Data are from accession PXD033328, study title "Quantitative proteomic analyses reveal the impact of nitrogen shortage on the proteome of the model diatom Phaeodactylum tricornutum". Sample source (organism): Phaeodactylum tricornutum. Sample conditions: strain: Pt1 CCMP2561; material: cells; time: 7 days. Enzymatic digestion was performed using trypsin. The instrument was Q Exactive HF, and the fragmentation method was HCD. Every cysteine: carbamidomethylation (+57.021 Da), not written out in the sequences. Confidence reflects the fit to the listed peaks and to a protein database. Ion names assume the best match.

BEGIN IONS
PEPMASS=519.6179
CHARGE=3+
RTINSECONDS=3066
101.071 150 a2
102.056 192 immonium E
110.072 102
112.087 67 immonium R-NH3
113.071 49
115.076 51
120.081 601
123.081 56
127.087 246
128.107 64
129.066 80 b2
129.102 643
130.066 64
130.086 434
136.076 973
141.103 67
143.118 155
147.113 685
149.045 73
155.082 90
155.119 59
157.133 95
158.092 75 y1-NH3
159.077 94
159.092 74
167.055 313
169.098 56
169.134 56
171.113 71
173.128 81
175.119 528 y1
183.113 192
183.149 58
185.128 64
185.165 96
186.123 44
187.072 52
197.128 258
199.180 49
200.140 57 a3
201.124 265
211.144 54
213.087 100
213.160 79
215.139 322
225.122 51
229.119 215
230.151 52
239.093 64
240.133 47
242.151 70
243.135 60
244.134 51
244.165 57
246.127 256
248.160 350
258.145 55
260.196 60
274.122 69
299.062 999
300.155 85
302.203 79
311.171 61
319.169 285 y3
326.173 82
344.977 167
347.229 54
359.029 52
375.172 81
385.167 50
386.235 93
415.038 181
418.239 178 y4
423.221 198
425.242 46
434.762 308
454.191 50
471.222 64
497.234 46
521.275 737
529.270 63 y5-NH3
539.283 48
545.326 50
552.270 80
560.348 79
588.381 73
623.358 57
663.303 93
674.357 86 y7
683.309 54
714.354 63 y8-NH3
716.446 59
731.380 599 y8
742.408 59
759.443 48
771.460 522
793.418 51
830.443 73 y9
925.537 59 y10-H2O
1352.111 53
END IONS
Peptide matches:
#1 AGVEAVSLVGGAQVGSR 90%
Modifications: none | Chemical formula: C65H113N21O23 | Error: +0.0 ppm | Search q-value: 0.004 | From protein: 2-phosphoglycerate dehydratase (PHATRDRAFT_42962, B7FQ57) | Taxon: Phaeodactylum tricornutum | Measured neutral mass: 1555.832 Da | Order not fixed by the main ion series: A1-G2, V3-L8, G11-Q13, G15-S16